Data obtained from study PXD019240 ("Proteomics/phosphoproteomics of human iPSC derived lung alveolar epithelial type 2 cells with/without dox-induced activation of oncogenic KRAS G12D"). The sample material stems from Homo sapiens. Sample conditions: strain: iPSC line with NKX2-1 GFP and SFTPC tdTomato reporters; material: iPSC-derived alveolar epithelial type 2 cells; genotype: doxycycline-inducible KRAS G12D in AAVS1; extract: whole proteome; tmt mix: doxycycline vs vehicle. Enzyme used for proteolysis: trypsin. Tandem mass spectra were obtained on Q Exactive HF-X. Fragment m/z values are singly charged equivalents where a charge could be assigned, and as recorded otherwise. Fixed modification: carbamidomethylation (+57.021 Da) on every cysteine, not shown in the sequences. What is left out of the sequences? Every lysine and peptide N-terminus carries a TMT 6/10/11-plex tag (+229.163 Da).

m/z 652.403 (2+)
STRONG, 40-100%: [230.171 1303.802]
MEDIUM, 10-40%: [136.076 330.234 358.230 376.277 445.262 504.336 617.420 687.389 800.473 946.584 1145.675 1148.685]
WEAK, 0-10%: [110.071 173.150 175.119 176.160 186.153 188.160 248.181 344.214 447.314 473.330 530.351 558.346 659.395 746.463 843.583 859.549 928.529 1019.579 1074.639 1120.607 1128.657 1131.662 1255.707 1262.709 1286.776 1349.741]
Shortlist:
* QSLELQK, 99%
Mods: only the fixed ones; Matched intensity: 67%; Backbone bonds with an ion: 6 of 6; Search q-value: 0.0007; Taxon: Homo sapiens
What each peak is: 376.277 y1 | 504.336 y2 | 617.420 y3 | 746.463 y4 | 859.549 y5 | 946.584 y6 | 358.230 b1 | 445.262 b2 | 558.346 b3 | 687.389 b4 | 800.473 b5 | 928.529 b6 | 330.234 a1 | 530.351 a3 | 659.395 a4 | 1303.802 precursor | 230.171 whole tag